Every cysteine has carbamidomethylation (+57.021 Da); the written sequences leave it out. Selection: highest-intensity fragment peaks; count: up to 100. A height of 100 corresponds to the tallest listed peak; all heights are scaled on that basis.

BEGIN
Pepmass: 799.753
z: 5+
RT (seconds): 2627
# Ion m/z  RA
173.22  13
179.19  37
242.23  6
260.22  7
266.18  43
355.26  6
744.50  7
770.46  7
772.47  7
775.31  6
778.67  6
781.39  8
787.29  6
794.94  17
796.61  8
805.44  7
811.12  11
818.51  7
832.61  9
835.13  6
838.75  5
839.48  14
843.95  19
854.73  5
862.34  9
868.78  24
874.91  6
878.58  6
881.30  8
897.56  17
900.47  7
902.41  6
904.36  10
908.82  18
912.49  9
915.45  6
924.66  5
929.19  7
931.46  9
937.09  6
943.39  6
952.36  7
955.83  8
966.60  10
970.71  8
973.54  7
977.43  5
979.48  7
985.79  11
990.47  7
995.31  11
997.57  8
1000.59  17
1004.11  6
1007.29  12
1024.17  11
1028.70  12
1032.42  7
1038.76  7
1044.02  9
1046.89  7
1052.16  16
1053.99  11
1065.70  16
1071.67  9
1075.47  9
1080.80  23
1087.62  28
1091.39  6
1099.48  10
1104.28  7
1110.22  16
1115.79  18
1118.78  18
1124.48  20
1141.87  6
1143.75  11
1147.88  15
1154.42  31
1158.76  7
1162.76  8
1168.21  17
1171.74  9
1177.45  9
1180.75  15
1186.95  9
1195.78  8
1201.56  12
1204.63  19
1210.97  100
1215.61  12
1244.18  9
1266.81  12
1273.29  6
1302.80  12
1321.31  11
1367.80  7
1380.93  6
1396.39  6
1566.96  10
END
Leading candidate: TASLTSAGSVDGSRPRACTHSESSEAMGQVNHTMEVSC
Posterior probability: 99%
Modified residues: only the fixed ones
Backbone bonds with an ion: 17 of 37
Protein: Protein NDRG4 isoform X1 (NDRG4, A0ABM5EU35)
Species: Pogona vitticeps
Order taken from the database: T1-A2, L4-D11, G12-R16, A17-H20, S21-S23, S24-E25, Q29-V30, H32-T33
Assigned peaks: 173.22 b2; 179.19 y1; 242.23 b3-H2O; 260.22 b3; 266.18 y2; 355.26 b4-H2O; 772.47 b16++; 868.78 b26+++; 912.49 b27+++; 931.46 b28+++; 977.43 y8; 990.47 b11; 1007.29 b20++; 1124.48 b33+++; 1158.76 b23++; 1168.21 b34+++; 1204.63 y10; 1210.97 b35+++; 1244.18 b36+++; 1266.81 b25++; 1367.80 b27++; 1396.39 b28++; 1566.96 b31++

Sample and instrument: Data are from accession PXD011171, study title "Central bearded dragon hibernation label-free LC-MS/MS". The origin of the sample is Pogona vitticeps. Digestion was done with trypsin. The instrument was Orbitrap Fusion Lumos. MS2 resolution: low (0.5 m/z tolerance).